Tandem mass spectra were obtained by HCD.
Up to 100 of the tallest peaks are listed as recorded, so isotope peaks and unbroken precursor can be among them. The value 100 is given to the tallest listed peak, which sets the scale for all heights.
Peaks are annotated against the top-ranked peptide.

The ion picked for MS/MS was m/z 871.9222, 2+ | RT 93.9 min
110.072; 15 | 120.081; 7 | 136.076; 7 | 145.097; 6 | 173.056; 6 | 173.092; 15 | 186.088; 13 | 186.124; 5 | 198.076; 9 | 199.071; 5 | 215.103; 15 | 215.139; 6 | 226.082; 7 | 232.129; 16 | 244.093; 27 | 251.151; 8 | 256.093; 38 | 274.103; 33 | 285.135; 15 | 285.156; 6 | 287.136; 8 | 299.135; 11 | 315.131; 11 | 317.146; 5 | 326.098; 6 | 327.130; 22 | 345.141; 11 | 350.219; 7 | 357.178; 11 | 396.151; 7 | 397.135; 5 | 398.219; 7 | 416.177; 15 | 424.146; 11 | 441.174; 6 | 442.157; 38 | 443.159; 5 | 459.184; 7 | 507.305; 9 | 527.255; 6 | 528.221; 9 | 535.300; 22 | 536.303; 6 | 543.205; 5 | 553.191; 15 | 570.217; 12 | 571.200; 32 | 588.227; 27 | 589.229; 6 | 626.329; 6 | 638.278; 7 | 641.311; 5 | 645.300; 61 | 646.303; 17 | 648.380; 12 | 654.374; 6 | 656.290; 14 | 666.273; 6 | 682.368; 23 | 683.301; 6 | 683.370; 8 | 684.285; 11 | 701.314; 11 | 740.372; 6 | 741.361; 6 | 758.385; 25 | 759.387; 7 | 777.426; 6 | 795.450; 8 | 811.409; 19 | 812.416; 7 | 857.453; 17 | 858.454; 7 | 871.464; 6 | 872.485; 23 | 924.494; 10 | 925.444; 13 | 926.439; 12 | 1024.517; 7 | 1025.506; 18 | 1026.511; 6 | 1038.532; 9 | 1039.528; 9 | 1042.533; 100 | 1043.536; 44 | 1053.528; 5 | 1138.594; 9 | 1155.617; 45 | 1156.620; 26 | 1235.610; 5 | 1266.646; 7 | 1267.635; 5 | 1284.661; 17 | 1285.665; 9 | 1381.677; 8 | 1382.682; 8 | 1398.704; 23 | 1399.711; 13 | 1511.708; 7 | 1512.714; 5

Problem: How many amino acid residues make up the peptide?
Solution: Peptide length = 16 residues.

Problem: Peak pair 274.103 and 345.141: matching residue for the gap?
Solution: The residue mass of alanine (A) is 71.037, which matches the gap of 71.038.

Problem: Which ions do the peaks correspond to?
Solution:
1042.53,y9
645.30,y5
1155.62,y10
1043.54,y9+i
442.16,b5-NH3
256.09,b3-H2O
274.10,b3
571.20,b6-NH3
244.09,int NE
588.23,b6
1156.62,y10+i
758.39,y6
1398.70,y12
327.13,b4-H2O
1025.51,y9-NH3
857.45,y7
1284.66,y11
646.30,y5+i
232.13,y2
285.14,int HF
110.07,Imm-H
173.09,int TA
215.10,y2-NH3
416.18,int TANE
1399.71,y12+i
186.09,int AN
570.22,b6-H2O
684.29,b7-NH3
701.31,b7
315.13,int ANE
345.14,b4
357.18,int NEI
1285.67,y11+i
528.22,int HFEN
1138.59,y10-NH3
287.14,int TAN
1382.68,b13
251.15,int LH
1381.68,y12-NH3
759.39,y6+i
1511.71,b14
350.22,int VLH
1266.65,y11-H2O
459.18,b5
120.08,Imm-F
398.22,int LHF
226.08,int NE-H2O
1024.52,y9-H2O
858.45,y7+i
285.16,int GQV
441.17,b5-H2O
1026.51,y9-NH3+i
740.37,y6-H2O
589.23,b6+i
741.36,y6-NH3
683.30,b7-H2O
145.10,int TA-CO
173.06,b2
1512.71,b14+i
1235.61,b12
443.16,b5-NH3+i
317.15,a4

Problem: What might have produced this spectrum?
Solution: GDTANEIGQVLHFENV
Certainty: 99%

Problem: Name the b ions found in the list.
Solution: b2, b3, b4, b5, b6, b7, b12, b13 and b14.

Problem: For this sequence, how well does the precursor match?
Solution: The m/z should be 871.9208 in theory, so the error is +1.6 ppm.

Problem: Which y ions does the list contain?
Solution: y2, y5, y6, y7, y9, y10, y11 and y12.

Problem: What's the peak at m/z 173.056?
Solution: The peak at m/z 173.056 is b2: the first 2 residues (GD), charge 1+.